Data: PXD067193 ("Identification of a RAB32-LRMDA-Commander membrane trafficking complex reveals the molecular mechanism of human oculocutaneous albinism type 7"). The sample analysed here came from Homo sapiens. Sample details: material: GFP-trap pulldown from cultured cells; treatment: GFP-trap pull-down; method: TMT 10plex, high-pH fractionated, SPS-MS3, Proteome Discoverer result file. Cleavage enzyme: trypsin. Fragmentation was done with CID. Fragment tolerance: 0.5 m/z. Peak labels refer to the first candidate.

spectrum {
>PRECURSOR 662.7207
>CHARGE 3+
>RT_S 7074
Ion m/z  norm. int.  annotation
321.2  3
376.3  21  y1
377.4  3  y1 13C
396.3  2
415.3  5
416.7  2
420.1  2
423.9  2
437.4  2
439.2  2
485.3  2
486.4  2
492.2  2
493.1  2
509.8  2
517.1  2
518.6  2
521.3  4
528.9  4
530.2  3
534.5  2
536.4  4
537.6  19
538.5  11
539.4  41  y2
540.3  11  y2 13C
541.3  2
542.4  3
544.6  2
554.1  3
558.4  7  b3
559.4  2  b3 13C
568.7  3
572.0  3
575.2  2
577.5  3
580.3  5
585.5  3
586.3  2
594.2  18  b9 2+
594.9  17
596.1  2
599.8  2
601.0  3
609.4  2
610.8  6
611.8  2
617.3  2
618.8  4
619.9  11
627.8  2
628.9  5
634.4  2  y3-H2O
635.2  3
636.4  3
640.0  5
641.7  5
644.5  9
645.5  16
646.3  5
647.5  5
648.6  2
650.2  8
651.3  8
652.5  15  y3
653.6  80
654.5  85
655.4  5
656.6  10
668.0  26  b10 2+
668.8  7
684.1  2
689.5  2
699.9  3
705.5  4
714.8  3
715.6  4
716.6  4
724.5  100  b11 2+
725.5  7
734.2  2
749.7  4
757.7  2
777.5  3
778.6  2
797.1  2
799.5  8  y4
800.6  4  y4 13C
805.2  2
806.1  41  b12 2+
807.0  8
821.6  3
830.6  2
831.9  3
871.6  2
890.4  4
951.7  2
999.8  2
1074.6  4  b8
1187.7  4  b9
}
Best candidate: (+229.16)-VTQPNTFGLFLYK(+229.16), probability 0.90
PTMs: a TMT 6/10/11-plex tag on the N-terminus and a TMT 6/10/11-plex tag on K13; Formula: C90[13C]8H150N18[15N]2O23; Calculated monoisotopic mass: 1985.1392 Da; Precursor mass error: +0.5 ppm; Bond coverage: 6 of 12; Order not shown by the fragments: V1-Q3, P4-G8